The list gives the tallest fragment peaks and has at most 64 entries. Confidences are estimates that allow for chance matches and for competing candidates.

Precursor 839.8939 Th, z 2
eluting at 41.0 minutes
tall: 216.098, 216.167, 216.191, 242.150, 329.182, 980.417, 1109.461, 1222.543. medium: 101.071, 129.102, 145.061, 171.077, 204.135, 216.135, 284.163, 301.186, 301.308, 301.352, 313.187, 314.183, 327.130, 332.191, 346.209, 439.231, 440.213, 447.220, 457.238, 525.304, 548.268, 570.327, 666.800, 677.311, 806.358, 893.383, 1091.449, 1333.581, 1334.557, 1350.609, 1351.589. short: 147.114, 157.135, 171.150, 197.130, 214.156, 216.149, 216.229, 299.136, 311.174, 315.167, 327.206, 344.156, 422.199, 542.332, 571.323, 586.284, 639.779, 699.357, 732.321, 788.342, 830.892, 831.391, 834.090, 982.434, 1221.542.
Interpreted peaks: 147.114 (y1 +K); 204.135 (y2 +G); 332.191 (y3 +Q); 447.220 (y4 +D); 548.268 (y5 +T); 677.311 (y6 +E); 806.358 (y7 +E); 893.383 (y8 +S); 980.417 (y9 +S); 1109.461 (y10 +E); 1222.543 (y11 +I); 1350.609 (y12 +Q); 145.061 (b2 +SG); 216.098 (b3 +A); 329.182 (b4 +L); 457.238 (b5 +Q); 570.327 (b6 +I); 129.102 (y1-H2O); 314.183 (y3-H2O); 315.167 (y3-NH3); 788.342 (y7-H2O); 1091.449 (y10-H2O); 1333.581 (y12-NH3); 666.800 (y12-H2O(2+)); 311.174 (b4-H2O); 439.231 (b5-H2O); 440.213 (b5-NH3); 301.186 (a4); 542.332 (a6); 830.892 (parent-H2O(2+)); 214.156 (int LQ-CO); 242.150 (int LQ); 313.187 (int ALQ); 101.071 (imm(Q)); 831.391 (parent-H2O(2+) 13C)
Hits: {"SGALQIESSEETDQGK": "99%"}
Modified residues: none | Precursor mass error: +2.3 ppm | Intensity explained: 71% | Cleavages seen: 14 of 15 | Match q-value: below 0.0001 | Species: Mus musculus | Observed mass: 1677.773 Da

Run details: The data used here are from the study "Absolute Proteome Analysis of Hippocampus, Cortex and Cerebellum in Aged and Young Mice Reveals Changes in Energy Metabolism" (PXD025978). The sample derives from Mus musculus. Recorded for this sample: strain: C57BL/10J; extract: SDS lysate, MED FASP LysC and trypsin digest. Protein cleavage by trypsin. Spectra from Q Exactive HF, fragmentation method HCD.